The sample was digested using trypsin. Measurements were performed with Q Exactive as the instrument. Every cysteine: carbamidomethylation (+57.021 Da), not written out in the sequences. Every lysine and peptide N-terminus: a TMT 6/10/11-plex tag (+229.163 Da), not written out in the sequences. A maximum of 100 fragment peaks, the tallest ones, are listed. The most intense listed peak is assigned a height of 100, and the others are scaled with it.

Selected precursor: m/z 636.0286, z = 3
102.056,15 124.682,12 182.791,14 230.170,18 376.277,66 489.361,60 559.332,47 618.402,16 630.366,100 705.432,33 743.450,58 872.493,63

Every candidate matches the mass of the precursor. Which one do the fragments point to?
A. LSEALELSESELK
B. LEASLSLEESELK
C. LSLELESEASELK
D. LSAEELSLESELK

A. Counting the matched b and y ions gives 8 for A, 6 for B, 4 for C and 6 for D.

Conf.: very strong, 99%
Ion assignments: 376.277 [y1], 489.361 [y2], 618.402 [y3], 705.432 [y4], 559.332 [b3], 630.366 [b4], 743.450 [b5], 872.493 [b6], 102.056 [immonium E], 230.170 [whole tag]